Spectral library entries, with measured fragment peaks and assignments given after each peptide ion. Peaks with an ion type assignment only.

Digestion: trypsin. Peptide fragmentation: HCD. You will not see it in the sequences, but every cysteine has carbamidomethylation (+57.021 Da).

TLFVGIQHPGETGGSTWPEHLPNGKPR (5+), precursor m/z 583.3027
159.092	32 "immonium W"
187.144	100 "a2"
215.139	40 "b2"
219.149	55 "int(FV-CO)"
247.144	12 "int(FV)"
251.150	4 "int(HL)"
266.124	3 "int(QH)"
272.172	6 "y2"
299.171	3 "int(GIQ)"
304.165	3 "int(FVG)"
334.695	3 "y6++"
362.207	18 "b3"
364.161	7 "int(PEH)"
382.212	11 "y10+++"
436.230	11 "int(GIQH)"
459.767	13 "y8++"
477.245	8 "int(PEHL)"
524.288	4 "y9++"
572.814	71 "y10++"
657.340	4 "y11-NH3++"
665.854	15 "y11++"
668.383	72 "y6"
673.000	6 "y19+++"
716.378	6 "y12++"
718.687	6 "y20+++"
759.894	3 "y13++"
781.467	13 "y7"
788.403	5 "y14++"
816.915	6 "y15++"
818.075	56 "y23+++"
851.097	10 "y24+++"
867.438	5 "y16++"
918.525	6 "y8"
960.470	5 "y18++"
999.990	6 "y19-H2O++"
1008.996	37 "y19++"
1047.568	3 "y9"
1077.526	3 "y20++"
1078.028	4 "y20++ isotope"
1144.620	20 "y10"
P(correct): 99%

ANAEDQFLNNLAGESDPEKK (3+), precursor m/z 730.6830
169.061	20 "b2-NH3"
186.087	69 "b2"
242.150	38 "y4-H2O++"
257.124	24 "b3"
275.208	15 "y2"
369.140	12 "b4-NH3"
501.303	77 "y4"
599.304	85 "y5-NH3"
703.362	22 "y6"
707.863	15 "y13++"
781.396	23 "y14++"
836.916	14 "y15-NH3++"
845.422	13 "y15++"
889.425	92 "y8"
902.939	37 "y16++"
958.954	13 "y17-NH3++"
960.463	100 "y9"
967.462	25 "y17++"
1002.978	26 "y18++"
1073.546	23 "y10"
1187.588	18 "y11"
1414.715	19 "y13"
P(correct): 99%

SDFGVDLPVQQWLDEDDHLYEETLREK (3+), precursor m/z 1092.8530
183.149	3 "int(LP-CO)"
203.066	3 "b2"
205.097	4 "int(FG)"
211.144	4 "int(LP)"
272.124	4 "int(GVD)"
325.187	5 "int(PVQ)"
350.134	5 "b3"
389.145	7 "b4-H2O"
407.156	16 "b4"
419.192	9 "int(DFGV)"
453.245	5 "int(PVQQ)"
478.229	8 "a5"
506.224	10 "b5"
603.240	5 "b6-H2O"
621.251	11 "b6"
639.323	4 "int(PVQQW)"
646.387	3 "y5"
716.323	5 "b7-H2O"
734.335	7 "b7"
752.410	3 "int(PVQQWL)"
775.430	5 "y6"
896.403	4 "y14++"
904.472	6 "y7"
1045.985	6 "y16++"
1067.535	9 "y8"
1101.505	4 "y17-NH3++"
1110.014	4 "y17++"
1165.533	10 "y18-NH3++"
1174.044	6 "y18++"
1180.618	6 "y9"
1263.098	5 "y20-H2O++"
1263.597	12 "y20-NH3++"
1272.103	54 "y20++"
1272.604	100 "y20++ isotope"
1317.676	14 "y10"
1328.645	10 "y21++"
1377.657	5 "y22-NH3++"
1386.156	15 "y22++"
1386.659	32 "y22++ isotope"
1432.702	4 "y11"
1433.705	5 "y11 isotope"
1435.698	4 "y23++"
1547.726	4 "y12"
1676.768	6 "y13"
1791.797	6 "y14"
1904.879	4 "y15"
P(correct): 99%

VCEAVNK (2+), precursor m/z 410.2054
129.102	58 "y1-H2O"
130.086	12 "y1-NH3"
133.043	11 "immonium C(cam)"
147.113	31 "y1"
232.111	20 "a2"
244.129	27 "y2-NH3"
260.106	17 "b2"
261.155	81 "y2"
285.155	17 "int(AVN)"
360.224	30 "y3"
360.670	12 "y6++"
361.117	75 "int(CEA)"
431.261	44 "y4"
432.191	12 "a4"
460.186	26 "b4"
542.293	17 "y5-H2O"
560.304	52 "y5"
703.307	11 "y6-NH3"
720.334	100 "y6"
P(correct): 99%

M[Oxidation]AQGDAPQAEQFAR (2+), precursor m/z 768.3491
175.119	3 "y1"
191.085	15 "a2"
219.079	14 "b2"
246.156	4 "y2"
283.140	7 "b3-CH4SO"
301.113	5 "int(QGD)"
347.138	18 "b3"
393.224	6 "y3"
473.740	8 "y8++"
502.158	4 "b5-NH3"
519.186	5 "b5"
521.282	10 "y4"
526.225	7 "b6-CH4SO"
590.222	4 "b6"
650.324	5 "y5"
721.361	12 "y6"
736.347	7 "parent-CH4SO++"
849.421	4 "y7"
929.444	4 "y8-NH3"
946.472	100 "y8"
1017.508	37 "y9"
1132.535	13 "y10"
1189.557	50 "y11"
1300.590	8 "y12-NH3"
1317.616	11 "y12"
1318.615	12 "y12 isotope"
1388.645	5 "y13"
P(correct): 99%